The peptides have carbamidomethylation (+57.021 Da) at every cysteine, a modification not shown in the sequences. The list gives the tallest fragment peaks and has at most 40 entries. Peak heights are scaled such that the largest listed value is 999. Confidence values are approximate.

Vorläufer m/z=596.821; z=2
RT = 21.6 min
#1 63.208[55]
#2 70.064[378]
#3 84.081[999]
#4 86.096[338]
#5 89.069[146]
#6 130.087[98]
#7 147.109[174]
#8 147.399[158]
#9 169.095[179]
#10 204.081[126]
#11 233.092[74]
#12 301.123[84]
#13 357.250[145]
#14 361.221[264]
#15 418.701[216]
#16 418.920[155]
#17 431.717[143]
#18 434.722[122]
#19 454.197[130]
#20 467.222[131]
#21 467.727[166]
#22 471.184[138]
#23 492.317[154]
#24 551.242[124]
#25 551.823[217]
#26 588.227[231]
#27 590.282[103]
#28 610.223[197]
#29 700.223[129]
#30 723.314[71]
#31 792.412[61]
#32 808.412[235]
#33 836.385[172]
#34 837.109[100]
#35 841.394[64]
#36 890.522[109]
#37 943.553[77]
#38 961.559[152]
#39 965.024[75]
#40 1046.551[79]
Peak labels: 147.109 y1, 357.250 y3, 890.522 y8, 961.559 y9, 610.223 b6, 723.314 b7, 836.385 b8, 1046.551 b10, 130.087 y1-NH3, 943.553 y9-H2O, 204.081 a2, 70.064 imm(P), 84.081 imm(K-NH3), 86.096 imm(L/I)
Candidate sequences:
#1 ACADAVILPLK with a sodium ion in place of a proton (+21.982 Da); the site is not settled, fairly high, 90%

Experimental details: Protease for the digest: trypsin. MS2 fragmentation method: CID.